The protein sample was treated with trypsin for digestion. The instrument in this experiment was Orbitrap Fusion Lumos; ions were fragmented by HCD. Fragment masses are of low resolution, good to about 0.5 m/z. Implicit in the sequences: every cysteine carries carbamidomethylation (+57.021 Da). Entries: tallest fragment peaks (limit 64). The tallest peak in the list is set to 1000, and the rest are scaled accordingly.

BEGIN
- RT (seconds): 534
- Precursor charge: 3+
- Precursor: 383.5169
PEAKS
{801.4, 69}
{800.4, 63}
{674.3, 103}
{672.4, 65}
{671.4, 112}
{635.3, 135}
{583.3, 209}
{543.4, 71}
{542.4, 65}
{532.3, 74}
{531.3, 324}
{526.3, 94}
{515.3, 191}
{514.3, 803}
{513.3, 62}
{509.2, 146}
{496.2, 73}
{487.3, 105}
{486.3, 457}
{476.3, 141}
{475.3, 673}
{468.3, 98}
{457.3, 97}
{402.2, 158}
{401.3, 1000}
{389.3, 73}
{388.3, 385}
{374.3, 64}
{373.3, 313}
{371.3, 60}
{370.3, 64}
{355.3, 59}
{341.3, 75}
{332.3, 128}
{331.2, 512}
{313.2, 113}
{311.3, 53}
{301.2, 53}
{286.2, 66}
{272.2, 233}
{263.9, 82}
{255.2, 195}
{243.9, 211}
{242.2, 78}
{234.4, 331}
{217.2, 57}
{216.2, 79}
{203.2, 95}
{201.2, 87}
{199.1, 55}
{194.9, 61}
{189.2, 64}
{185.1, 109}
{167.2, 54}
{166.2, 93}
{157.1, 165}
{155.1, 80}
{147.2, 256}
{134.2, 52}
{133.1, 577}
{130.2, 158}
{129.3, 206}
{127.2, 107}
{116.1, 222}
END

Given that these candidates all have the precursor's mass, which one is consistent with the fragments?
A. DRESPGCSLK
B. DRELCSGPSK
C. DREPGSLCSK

(B)

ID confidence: firm
Marked peaks:
* 129.3 = y1-H2O
* 147.2 = y1
* 166.2 = y3++
* 201.2 = b3++
* 216.2 = y2-H2O
* 255.2 = b2-NH3
* 272.2 = b2
* 313.2 = y3-H2O
* 331.2 = y3
* 370.3 = y4-H2O
* 373.3 = a3
* 388.3 = y4
* 389.3 = y4 13C
* 401.3 = b3
* 402.2 = b3 13C
* 457.3 = y5-H2O
* 475.3 = y5
* 476.3 = y5 13C
* 486.3 = a4
* 496.2 = b4-H2O
* 514.3 = b4
* 515.3 = b4 13C
* 635.3 = y6
* 674.3 = b5
* 800.4 = b7-H2O